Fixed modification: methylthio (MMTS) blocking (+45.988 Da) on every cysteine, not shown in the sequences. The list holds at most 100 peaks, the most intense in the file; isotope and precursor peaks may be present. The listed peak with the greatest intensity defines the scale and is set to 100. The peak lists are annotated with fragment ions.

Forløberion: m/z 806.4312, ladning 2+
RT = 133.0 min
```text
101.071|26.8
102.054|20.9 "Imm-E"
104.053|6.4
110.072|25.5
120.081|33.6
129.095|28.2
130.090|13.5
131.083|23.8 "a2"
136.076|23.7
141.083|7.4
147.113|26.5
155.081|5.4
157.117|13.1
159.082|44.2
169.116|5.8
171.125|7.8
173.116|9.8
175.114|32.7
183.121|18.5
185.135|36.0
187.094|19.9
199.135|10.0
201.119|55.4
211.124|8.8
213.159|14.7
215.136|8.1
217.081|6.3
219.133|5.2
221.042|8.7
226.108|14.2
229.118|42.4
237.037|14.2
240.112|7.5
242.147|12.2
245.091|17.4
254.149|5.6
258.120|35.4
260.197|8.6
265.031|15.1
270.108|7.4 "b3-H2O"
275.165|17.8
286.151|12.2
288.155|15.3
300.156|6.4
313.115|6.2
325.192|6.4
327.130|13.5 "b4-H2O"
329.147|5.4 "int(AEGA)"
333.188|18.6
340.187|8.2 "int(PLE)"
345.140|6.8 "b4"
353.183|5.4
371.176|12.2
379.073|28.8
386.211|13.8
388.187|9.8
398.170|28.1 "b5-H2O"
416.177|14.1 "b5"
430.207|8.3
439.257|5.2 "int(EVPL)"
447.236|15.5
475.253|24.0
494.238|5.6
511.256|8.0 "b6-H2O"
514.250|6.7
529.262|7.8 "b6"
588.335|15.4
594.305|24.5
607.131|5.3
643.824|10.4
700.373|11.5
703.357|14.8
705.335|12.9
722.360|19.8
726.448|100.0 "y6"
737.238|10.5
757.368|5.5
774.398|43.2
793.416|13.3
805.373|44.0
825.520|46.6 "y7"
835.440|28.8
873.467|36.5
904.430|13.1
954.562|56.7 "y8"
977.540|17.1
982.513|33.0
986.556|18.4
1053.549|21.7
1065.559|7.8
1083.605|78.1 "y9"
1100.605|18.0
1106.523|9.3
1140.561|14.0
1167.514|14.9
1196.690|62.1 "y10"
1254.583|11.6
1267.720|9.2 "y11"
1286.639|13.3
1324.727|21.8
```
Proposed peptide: SAEGALEEVPLEVLR
Confidence: confident, 99%
Mods: none
Mass error: -2.3 ppm
Share of listed intensity explained: 26%
Backbone bonds with an ion: 6 of 14
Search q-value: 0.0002
Organism: Gallus gallus
Neutral mass: 1610.848 Da
Probable second peptide in the scan: LDENSAFLQFNWK, charge 2, m/z 806.39; its peaks: y1 147.113, b2 229.118, y3 447.236, y4 594.305, y5 722.360, y6 835.440, y7 982.513, y8 1053.549

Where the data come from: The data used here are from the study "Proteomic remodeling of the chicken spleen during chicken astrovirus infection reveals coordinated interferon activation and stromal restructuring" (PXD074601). Sample species: Gallus gallus. Digestion of the proteins employed trypsin. Data were collected on Q Exactive.